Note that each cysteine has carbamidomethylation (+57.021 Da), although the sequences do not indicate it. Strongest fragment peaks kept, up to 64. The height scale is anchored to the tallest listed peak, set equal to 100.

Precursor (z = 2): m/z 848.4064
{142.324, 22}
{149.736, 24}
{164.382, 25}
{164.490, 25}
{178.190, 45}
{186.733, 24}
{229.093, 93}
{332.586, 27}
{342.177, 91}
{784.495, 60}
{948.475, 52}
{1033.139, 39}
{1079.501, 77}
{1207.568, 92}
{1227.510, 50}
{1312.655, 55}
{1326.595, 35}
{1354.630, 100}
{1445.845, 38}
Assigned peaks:
948.475  y8
1079.501  y9 +M
1207.568  y10 +Q
1354.630  y11 +F
229.093  b2 +NN
342.177  b3 +L
Assignment: NNLFQMSNSDIKER - 90%
Modified residues: none | Precursor mass error: -3.8 ppm | Explained intensity: 52% | Backbone bonds with an ion: 5 of 13 | Protein's organism: Homo sapiens

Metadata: Sample species: Homo sapiens. Experimental condition: material: retinal pigment epithelium, organelle-enriched fraction; clinical group: no AMD (Minnesota Grading System stage 1). Digestion protease: trypsin. Spectra from Orbitrap Fusion Lumos.